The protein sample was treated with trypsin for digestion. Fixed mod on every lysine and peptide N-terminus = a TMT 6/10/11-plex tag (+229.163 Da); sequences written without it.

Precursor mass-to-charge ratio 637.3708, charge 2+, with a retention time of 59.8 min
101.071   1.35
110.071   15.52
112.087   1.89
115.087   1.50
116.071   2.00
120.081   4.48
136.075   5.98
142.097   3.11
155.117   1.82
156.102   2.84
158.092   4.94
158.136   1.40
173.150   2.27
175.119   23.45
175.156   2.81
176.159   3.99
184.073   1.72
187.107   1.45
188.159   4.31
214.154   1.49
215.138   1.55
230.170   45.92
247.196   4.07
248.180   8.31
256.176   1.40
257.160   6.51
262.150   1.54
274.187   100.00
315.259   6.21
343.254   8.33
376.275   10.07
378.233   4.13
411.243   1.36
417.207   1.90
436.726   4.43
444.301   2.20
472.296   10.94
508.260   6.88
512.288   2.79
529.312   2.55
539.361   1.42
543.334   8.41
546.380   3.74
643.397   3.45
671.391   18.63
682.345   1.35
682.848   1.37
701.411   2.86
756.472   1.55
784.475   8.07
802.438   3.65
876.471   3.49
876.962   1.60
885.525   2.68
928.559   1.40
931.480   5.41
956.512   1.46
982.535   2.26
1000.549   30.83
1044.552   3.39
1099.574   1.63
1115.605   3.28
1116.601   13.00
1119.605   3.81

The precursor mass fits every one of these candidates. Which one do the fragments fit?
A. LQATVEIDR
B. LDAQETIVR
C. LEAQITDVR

Result: C, LEAQITDVR. The matched b and y ions number 4 for A, 6 for B and 11 for C.

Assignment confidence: 99%
Peak identities: 101.071 (Q immonium), 112.087 (R-NH3 immonium), 158.092 (y1-NH3+), 175.119 (y1+), 215.138 (internal-IT), 230.170 (whole tag), 256.176 (y2-H2O+), 257.160 (y2-NH3+), 274.187 (y2+), 315.259 (a1+), 343.254 (b1+), 444.301 (a2+), 472.296 (b2+), 543.334 (b3+), 643.397 (a4+), 671.391 (b4+), 784.475 (b5+), 802.438 (y7+), 885.525 (b6+), 931.480 (y8+), 982.535 (b7-H2O+), 1000.549 (b7+)